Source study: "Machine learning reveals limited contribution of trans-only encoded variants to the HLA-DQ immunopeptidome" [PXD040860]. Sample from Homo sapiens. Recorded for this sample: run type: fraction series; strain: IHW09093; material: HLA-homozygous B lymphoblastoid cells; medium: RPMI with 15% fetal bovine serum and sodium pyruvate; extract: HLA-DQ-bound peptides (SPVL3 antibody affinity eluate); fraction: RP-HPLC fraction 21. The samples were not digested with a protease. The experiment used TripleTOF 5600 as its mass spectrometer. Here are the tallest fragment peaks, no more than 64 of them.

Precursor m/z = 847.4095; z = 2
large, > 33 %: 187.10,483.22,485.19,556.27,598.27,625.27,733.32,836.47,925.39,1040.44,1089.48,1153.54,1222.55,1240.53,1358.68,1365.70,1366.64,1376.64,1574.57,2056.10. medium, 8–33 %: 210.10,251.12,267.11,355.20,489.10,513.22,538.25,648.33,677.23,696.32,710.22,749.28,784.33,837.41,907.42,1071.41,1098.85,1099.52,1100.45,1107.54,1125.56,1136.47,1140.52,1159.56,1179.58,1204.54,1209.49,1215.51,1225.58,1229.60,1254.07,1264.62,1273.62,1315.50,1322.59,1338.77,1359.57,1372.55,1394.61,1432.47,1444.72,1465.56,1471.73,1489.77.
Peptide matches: {"LPEEEPETDLSPGLPA": "99%"}
Mods: none | Molecular formula: C74H116N16O29 | Calculated mass: 1692.8094 Da | Intensity explained: 30% | Cleavages seen: 8 of 15 | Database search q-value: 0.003 | Source protein: Lymphotoxin-beta (LTB, Q06643) | Neutral mass: 1692.804 Da | Residues the ladder does not order: L1-E4, P6-T8, P12-G13, P15-A16
Peak assignments:
y2 187.10
y12 1225.58
b5 598.27
b8 925.39
b9 1040.44
b10 1153.54
b11 1240.53
b13 1394.61
b8-H2O 907.42
b11-H2O 1222.55
b13-H2O 1376.64
a13 1366.64
int LSPG 355.20